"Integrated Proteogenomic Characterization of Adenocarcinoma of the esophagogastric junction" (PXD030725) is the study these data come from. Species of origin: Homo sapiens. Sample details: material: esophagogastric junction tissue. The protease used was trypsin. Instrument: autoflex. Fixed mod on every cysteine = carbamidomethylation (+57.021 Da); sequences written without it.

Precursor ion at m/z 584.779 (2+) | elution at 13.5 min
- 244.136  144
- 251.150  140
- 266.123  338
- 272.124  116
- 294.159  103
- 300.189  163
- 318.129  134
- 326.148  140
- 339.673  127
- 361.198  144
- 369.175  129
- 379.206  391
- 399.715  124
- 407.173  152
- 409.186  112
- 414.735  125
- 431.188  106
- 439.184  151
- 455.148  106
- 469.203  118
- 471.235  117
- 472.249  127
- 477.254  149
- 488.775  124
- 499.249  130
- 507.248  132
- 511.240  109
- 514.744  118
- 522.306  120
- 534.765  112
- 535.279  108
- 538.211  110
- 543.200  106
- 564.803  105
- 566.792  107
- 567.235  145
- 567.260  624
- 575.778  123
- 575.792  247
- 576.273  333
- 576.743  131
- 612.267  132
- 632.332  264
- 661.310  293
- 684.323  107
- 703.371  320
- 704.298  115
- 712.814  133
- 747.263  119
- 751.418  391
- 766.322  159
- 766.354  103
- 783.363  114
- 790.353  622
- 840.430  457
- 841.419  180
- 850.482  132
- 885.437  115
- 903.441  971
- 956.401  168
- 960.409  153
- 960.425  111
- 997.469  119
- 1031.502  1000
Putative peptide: HQIEEELDR, near certain
PTMs: none
Chemical formula: C48H77N15O19
Calculated mass: 1167.5520 Da
Matched intensity: 32%
Protein: Huntingtin (HTT, P42858)
Protein positions: 3101-3109
Order not fixed by the main ion series: E5-R9
Explained peaks:
- 244.136  144 (unknown)
- 251.150  140 (unknown)
- 266.123  338 (b2)
- 272.124  116 (unknown)
- 294.159  103 (unknown)
- 300.189  163 (unknown)
- 318.129  134 (unknown)
- 326.148  140 (unknown)
- 339.673  127 (unknown)
- 361.198  144 (b3-H2O)
- 369.175  129 (unknown)
- 379.206  391 (b3)
- 399.715  124 (unknown)
- 407.173  152 (unknown)
- 409.186  112 (unknown)
- 414.735  125 (unknown)
- 431.188  106 (unknown)
- 439.184  151 (unknown)
- 455.148  106 (unknown)
- 469.203  118 (unknown)
- 471.235  117 (unknown)
- 472.249  127 (unknown)
- 477.254  149 (unknown)
- 488.775  124 (unknown)
- 499.249  130 (unknown)
- 507.248  132 (y8-H2O^2)
- 511.240  109 (unknown)
- 514.744  118 (unknown)
- 522.306  120 (unknown)
- 534.765  112 (unknown)
- 535.279  108 (unknown)
- 538.211  110 (unknown)
- 543.200  106 (unknown)
- 564.803  105 (unknown)
- 566.792  107 (unknown)
- 567.235  145 (unknown)
- 567.260  624 (unknown)
- 575.778  123 (precursor-H2O^2)
- 575.792  247 (unknown)
- 576.273  333 (unknown)
- 576.743  131 (unknown)
- 612.267  132 (unknown)
- 632.332  264 (unknown)
- 661.310  293 (y5)
- 684.323  107 (unknown)
- 703.371  320 (unknown)
- 704.298  115 (unknown)
- 712.814  133 (unknown)
- 747.263  119 (unknown)
- 751.418  391 (unknown)
- 766.322  159 (unknown)
- 766.354  103 (unknown)
- 783.363  114 (unknown)
- 790.353  622 (y6)
- 840.430  457 (unknown)
- 841.419  180 (unknown)
- 850.482  132 (unknown)
- 885.437  115 (unknown)
- 903.441  971 (y7)
- 956.401  168 (unknown)
- 960.409  153 (unknown)
- 960.425  111 (unknown)
- 997.469  119 (unknown)
- 1031.502  1000 (y8)